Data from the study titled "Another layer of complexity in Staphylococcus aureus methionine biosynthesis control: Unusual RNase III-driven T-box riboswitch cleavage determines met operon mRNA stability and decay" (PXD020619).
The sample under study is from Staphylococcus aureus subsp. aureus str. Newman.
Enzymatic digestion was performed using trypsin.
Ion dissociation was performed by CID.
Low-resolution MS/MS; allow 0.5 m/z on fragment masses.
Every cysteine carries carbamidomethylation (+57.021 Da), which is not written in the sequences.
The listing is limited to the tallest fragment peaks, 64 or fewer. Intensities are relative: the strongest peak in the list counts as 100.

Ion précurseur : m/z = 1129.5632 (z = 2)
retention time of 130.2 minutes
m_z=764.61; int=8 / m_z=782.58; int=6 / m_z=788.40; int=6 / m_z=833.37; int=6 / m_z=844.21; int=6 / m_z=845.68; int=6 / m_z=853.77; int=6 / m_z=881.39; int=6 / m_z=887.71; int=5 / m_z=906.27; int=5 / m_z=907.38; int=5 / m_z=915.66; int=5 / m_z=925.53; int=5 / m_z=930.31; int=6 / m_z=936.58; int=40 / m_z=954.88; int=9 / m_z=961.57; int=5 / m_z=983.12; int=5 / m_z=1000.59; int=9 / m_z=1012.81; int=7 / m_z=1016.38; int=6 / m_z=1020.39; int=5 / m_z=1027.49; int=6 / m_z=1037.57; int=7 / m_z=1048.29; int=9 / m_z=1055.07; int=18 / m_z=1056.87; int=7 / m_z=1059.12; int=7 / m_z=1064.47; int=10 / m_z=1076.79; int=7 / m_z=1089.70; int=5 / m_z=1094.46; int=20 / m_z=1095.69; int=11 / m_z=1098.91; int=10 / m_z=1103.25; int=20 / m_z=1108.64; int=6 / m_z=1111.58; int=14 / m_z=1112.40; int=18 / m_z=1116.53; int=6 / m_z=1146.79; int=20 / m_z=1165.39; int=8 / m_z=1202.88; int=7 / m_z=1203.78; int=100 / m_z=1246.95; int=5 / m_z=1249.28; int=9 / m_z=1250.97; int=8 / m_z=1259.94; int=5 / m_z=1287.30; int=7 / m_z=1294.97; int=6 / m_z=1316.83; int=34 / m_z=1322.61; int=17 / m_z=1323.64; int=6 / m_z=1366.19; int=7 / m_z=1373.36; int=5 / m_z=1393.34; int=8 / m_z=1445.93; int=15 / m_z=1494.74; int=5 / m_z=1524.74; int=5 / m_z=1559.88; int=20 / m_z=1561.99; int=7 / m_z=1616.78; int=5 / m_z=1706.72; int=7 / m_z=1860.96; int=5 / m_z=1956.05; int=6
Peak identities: 764.61 y7 | 936.58 y9 | 1146.79 y11 | 1203.78 y12 | 1316.83 y13 | 1445.93 y14 | 1559.88 y15 | 1048.29 y19²⁺ | 1112.40 b9 | 1322.61 b11 | 1494.74 b13 | 1956.05 b17 | 925.53 b7-NH3 | 1037.57 b8-H2O | 1094.46 b9-H2O | 1027.49 a8 | 1323.64 b11 isotope
Candidate peptides:
  YWTTFNEIGPIGDGQYLVGK (confidence 99%)
Modified residues: none
Formula: C106H152N24O31
Calculated monoisotopic mass: 2257.1055 Da
Mass error: +2.8 ppm
Cleavages seen: 9 of 19
Precursor neutral mass: 2257.112 Da